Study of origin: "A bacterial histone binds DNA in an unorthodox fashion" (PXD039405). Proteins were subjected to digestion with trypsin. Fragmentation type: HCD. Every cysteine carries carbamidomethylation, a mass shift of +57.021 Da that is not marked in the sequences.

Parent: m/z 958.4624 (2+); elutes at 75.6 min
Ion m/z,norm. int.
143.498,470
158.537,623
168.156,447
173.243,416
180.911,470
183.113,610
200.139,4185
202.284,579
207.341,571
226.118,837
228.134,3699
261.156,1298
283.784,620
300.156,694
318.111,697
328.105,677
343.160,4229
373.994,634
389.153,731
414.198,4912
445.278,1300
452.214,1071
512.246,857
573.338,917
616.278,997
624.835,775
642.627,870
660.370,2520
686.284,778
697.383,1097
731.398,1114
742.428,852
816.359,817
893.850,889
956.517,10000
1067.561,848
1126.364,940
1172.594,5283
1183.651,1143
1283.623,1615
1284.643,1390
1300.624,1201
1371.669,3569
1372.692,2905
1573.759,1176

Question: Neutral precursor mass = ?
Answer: 1914.910 Da, which is the difference m/z − 1.00728 multiplied by 2.

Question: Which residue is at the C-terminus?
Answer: Lysine, K.

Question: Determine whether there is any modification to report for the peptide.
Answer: No.

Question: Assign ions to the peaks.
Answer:
y(2): 261.156
y(4): 445.278
y(5): 573.338
y(6): 660.370
y(7): 731.398
y(9): 956.517
y(11): 1172.594
y(12): 1300.624
y(13): 1371.669
y(15): 1573.759
b(2): 228.134
b(3): 343.160
b(4): 414.198
b(6): 616.278
y(10)-H2O: 1067.561
y(12)-NH3: 1283.623
a(2): 200.139
internal PQ: 226.118
internal IDA: 300.156
internal DAM: 318.111
internal PQASQ: 512.246

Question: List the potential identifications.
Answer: NIDAMAQSEPQASQAINK
Match confidence: confident
Other candidates: n/a

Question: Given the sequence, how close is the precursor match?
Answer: The m/z calculates to 958.4625, so the error is -0.2 ppm.

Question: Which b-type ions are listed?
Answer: b2, b3, b4 and b6.

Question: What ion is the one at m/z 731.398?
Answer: That's y(7) at m/z 731.398, in other words the last 7 residues (ASQAINK), charge 1+.

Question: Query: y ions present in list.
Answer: y2, y4, y5, y6, y7, y9, y11, y12, y13 and y15.